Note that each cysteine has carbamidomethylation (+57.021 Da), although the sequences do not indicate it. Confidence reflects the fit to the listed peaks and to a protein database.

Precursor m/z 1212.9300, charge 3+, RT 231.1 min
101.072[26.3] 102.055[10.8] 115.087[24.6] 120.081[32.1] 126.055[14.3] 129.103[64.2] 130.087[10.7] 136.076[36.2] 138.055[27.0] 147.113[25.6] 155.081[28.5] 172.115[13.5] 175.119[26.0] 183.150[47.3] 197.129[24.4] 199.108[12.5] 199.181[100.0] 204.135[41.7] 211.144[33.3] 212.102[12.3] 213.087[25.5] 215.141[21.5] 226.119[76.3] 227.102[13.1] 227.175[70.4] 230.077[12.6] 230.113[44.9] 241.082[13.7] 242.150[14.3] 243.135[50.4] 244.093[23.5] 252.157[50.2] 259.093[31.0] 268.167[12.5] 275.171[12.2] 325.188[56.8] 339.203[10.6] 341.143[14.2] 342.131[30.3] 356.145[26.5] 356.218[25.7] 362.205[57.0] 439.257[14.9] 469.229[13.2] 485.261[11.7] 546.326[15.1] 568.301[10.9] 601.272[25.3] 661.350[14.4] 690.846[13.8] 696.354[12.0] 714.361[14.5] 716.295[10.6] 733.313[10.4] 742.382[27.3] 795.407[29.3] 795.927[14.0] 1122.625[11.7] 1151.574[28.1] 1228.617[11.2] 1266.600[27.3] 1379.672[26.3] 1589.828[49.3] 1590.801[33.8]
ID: LLEETQLDMNEFDN(deam)LLQPIIDTCTKDAISAGK - long shot; or LLEETQLDMN(deam)EFDNLLQPIIDTCTKDAISAGK - long shot; or LLEETQLDMNEFDNLLQPIIDTCTKDAISAGK selected as M+1 - long shot; or LLEETQLDMNEFDNLLQ(deam)PIIDTCTKDAISAGK - long shot
Taxon: Homo sapiens; Neutral mass: 3635.768 Da
Ion assignments, taking the likeliest candidate:
* 101.07 = imm. Q
* 102.06 = imm. E
* 120.08 = imm. F
* 129.10 = y1-H2O+
* 130.09 = y1-NH3+
* 147.11 = y1+
* 199.18 = a2+
* 204.14 = y2+
* 227.18 = b2+
* 275.17 = y3+
* 339.20 = internal LQP
* 356.22 = b3+
* 362.21 = y4+
* 439.26 = internal PIID
* 485.26 = b4+
* 546.33 = y6+
* 568.30 = b5-H2O+
* 661.35 = y7+
* 696.35 = b6-H2O+
* 714.36 = b6+
* 795.41 = y15++
* 1151.57 = y11+
* 1266.60 = y12+
* 1379.67 = y13+
* 1589.83 = y15+

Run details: Origin (species): Homo sapiens. Recorded for this sample: material: peripheral blood mononuclear cells; treatment: inflammatory stimulation plus dexamethasone; extract: nuclear proteins; method: Q Exactive LC-MS/MS. The enzyme used for digestion was trypsin. The experiment used HCD for fragmentation.